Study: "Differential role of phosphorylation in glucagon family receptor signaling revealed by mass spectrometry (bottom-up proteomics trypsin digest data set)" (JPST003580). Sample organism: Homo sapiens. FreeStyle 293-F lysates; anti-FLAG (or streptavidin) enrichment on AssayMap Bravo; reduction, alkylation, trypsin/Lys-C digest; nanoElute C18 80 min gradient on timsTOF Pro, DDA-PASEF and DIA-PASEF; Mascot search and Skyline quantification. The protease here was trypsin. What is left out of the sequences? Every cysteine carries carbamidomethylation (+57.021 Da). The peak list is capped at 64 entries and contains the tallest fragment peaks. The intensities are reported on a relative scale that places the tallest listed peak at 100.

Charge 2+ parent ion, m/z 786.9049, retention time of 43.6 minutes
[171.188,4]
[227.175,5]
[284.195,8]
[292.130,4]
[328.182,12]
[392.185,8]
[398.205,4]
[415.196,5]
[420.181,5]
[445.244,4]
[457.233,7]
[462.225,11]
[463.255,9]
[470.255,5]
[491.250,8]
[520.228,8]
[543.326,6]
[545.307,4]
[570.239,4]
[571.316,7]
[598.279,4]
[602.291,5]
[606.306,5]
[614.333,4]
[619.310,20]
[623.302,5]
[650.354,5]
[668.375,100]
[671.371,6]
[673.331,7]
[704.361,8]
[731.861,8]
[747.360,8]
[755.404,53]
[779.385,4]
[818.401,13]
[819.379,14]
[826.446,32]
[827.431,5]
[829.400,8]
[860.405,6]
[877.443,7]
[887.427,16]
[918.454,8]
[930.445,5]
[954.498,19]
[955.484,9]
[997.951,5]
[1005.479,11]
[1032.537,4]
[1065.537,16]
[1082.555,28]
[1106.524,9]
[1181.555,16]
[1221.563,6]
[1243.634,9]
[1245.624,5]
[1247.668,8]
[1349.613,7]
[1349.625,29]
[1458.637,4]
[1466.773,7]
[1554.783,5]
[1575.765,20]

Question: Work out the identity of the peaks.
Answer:
- 571.316: y5
- 668.375: y6 +P
- 755.404: y7 +S
- 826.446: y8 +A
- 954.498: y9 +Q
- 1082.555: y10 +Q
- 1245.624: y11 +Y
- 328.182: b3 +VDL
- 491.250: b4 +Y
- 619.310: b5 +Q
- 747.360: b6 +Q
- 818.401: b7 +A
- 457.233: y4-NH3
- 650.354: y6-H2O
- 1065.537: y10-NH3
- 602.291: b5-NH3
- 887.427: b8-H2O
- 463.255: a4
- 292.130: internal YQ
- 415.196: internal QQAS

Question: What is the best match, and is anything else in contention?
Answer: VDLYQQASPPDALR
Confidence: 99%

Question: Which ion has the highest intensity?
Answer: The peak at m/z 668.375 comes from y6, that is, the last 6 residues (PPDALR), charge 1+.